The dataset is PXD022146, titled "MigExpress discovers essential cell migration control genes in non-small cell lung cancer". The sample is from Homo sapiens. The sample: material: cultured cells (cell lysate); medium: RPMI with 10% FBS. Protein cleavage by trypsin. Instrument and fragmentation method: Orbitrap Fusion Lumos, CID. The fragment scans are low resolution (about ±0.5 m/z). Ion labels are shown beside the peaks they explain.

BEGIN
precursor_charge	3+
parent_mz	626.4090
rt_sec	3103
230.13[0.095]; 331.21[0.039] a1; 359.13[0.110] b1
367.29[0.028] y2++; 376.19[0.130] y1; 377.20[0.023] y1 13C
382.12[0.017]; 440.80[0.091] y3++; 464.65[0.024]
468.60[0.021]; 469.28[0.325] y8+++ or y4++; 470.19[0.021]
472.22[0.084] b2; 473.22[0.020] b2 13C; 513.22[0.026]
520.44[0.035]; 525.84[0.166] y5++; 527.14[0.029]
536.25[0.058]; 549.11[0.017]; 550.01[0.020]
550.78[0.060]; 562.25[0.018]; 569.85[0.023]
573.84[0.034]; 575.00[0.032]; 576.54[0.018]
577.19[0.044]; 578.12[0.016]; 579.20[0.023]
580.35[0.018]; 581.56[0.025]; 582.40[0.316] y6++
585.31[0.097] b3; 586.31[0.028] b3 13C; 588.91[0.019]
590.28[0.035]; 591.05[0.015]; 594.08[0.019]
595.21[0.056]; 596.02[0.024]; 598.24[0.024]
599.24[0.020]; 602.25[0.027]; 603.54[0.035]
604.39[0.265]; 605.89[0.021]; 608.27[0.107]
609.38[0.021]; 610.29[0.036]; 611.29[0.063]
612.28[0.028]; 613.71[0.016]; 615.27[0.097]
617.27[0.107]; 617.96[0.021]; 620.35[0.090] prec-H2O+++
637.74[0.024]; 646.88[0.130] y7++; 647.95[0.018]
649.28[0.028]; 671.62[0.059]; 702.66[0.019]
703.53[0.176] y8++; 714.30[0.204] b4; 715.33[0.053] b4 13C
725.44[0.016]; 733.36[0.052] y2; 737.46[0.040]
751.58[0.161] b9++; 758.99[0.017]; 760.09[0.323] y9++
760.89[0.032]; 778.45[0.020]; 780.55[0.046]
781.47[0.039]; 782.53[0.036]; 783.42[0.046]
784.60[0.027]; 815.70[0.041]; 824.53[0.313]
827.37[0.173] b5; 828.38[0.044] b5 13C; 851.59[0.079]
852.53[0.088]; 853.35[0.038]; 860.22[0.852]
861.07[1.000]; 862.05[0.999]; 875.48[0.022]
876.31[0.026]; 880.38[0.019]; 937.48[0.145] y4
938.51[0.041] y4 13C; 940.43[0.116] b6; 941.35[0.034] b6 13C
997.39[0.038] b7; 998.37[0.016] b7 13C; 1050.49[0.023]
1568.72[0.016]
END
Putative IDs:
  [TMT6plex]-ELLELLGFK[TMT6plex]K[TMT6plex] (99%)
Modified residues: a TMT 6/10/11-plex tag on the N-terminus, a TMT 6/10/11-plex tag on K9 and a TMT 6/10/11-plex tag on K10; Formula: C81[13C]12H156N15[15N]3O21; Calculated mass: 1876.2006 Da; Protein: Glutathione S-transferase C-terminal domain-containing protein (GSTCD, Q8NEC7); Residues: 125-134; Residues the ladder does not order: none